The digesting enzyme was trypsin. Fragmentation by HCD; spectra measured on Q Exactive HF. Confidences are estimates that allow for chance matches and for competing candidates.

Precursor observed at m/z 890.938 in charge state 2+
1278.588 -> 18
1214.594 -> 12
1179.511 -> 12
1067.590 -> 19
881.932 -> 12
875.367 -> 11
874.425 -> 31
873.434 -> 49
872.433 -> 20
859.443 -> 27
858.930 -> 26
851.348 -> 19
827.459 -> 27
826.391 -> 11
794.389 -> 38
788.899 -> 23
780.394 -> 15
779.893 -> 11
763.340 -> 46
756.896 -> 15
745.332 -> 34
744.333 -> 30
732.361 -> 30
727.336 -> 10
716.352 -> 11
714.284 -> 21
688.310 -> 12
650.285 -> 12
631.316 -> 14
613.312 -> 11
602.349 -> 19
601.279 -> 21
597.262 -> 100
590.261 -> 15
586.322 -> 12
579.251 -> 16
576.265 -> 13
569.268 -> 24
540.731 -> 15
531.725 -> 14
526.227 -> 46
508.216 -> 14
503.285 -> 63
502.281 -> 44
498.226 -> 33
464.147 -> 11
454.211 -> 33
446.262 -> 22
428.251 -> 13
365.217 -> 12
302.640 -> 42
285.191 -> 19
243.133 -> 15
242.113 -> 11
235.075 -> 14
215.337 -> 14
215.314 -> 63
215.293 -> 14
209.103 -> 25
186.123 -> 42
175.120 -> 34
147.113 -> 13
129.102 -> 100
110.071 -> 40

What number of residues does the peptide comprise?
18 residues.

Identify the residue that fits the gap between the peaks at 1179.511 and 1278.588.
A gap of 99.077 fits valine (V), residue mass 99.068.

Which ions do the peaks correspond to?
y4 446.262, y5 +G 503.285, y6 +V 602.349, y11 1067.590, b2 +M(+15.99)S 235.075, b5 +GGD 464.147, b7 +HI 714.284, b8 +H 851.348, b11²⁺ +AGT 540.731, b12 +V 1179.511, b12²⁺ 590.261, b13 +V 1278.588, b15²⁺ +GK 732.361, b16²⁺ +L 788.899, y4-H2O 428.251, b11-H2O²⁺ 531.725, b13-CH4SO 1214.594, b16-H2O²⁺ 779.893, b16-NH3²⁺ 780.394, parent-H2O²⁺ 881.932, int. VGK 285.191, imm. H 110.071

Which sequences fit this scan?
* M(+15.99)SGGDHIHAGTVVGKLEG, 0.99

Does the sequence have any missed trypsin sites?
1, after K15.

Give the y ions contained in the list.
y4, y5, y6 and y11.

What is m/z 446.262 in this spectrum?
Assignment for m/z 446.262: y4, i.e. the last 4 residues (KLEG), charge 1+.

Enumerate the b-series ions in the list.
b2, b5, b7, b8, b11, b12, b13, b15 and b16.